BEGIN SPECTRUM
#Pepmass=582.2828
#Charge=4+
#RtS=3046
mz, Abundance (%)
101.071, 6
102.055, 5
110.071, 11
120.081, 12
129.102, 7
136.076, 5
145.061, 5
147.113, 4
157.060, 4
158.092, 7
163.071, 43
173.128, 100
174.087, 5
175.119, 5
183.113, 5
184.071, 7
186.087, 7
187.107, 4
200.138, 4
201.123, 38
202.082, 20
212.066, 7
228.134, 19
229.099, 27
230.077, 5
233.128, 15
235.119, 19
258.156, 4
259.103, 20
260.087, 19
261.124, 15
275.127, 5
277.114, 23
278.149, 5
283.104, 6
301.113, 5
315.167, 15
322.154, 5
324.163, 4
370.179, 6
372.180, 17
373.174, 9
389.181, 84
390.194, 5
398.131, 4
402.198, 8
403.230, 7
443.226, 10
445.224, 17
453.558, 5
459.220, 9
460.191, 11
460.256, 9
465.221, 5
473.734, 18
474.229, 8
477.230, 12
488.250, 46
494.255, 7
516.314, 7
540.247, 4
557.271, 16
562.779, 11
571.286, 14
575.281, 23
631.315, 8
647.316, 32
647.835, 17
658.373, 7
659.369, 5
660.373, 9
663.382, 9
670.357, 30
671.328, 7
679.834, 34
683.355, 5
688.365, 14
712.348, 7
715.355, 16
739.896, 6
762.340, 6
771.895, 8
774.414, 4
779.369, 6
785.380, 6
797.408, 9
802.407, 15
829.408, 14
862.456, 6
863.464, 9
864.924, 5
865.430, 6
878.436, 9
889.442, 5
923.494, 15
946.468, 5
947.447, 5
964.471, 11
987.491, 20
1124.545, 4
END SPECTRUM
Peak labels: 102.055 [Imm-E] | 110.071 [Imm-H] | 158.092 [y1-NH3] | 175.119 [y1] | 229.099 [a2] | 258.156 [y2-CH4SO] | 322.154 [y2] | 324.163 [y5(2+)] | 370.179 [b3] | 453.558 [y11(3+)] | 494.255 [y8(2+)] | 562.779 [y9(2+)] | 647.316 [y5] | 647.835 [y11-CH4SO(2+)] | 671.328 [y11-NH3(2+)] | 679.834 [y11(2+)] | 683.355 [y12-CH4SO(2+)] | 715.355 [y12(2+)] | 739.896 [y13-CH4SO(2+)] | 762.340 [y6] | 771.895 [y13(2+)] | 797.408 [y14-CH4SO(2+)] | 829.408 [y14(2+)] | 864.924 [y15(2+)] | 865.430 [y15(2+) isotope] | 923.494 [y8-CH4SO] | 987.491 [y8] | 1124.545 [y9]
Proposed peptide: C[+39.9949]LLNNADLAPHHPKDPVEM[+15.9949]R (moderate, 70%)

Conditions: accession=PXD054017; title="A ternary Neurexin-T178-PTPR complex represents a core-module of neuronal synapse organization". Species in the dataset: Mus musculus and Rattus norvegicus. Digested with trypsin.